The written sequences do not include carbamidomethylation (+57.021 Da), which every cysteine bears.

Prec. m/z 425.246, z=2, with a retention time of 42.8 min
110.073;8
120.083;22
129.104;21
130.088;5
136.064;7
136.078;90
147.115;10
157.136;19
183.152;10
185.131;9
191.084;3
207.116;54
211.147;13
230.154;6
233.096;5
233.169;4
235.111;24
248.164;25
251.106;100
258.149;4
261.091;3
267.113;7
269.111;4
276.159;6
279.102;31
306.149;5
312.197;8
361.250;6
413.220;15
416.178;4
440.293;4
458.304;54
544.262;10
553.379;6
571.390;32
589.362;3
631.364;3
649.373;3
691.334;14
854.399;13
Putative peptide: DYLPLTK
Posterior probability: 0.99
Chemical formula: C40H64N8O12
Explained intensity: 63%
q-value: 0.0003
Precursor neutral mass: 848.477 Da
Order taken from the database: D1-Y2
Labelled peaks: 251.106 a2; 136.078 Imm-Y; 458.304 y4; 571.390 y5; 279.102 b2; 248.164 y2; 129.104 y1-H2O; 211.147 LP internal; 147.115 y1; 183.152 LP-CO internal; 312.197 PLT internal; 553.379 y5-H2O; 230.154 y2-H2O; 361.250 y3; 130.088 y1-NH3; 440.293 y4-H2O; 261.091 b2-H2O
Apparently also in the isolation window: IAYAYFMHEK [z=3] - 185.131 b2; 276.159 y2; 413.220 y3; 544.262 y4; 691.334 y5; 854.399 y6

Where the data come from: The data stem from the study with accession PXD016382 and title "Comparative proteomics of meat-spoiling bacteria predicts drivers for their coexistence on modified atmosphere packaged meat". Recorded for this sample: material: bacterial cells; medium: meat simulation medium; time: exponential growth phase. Cleavage enzyme: trypsin. The spectra come from Q Exactive HF-X, and fragmentation was by HCD.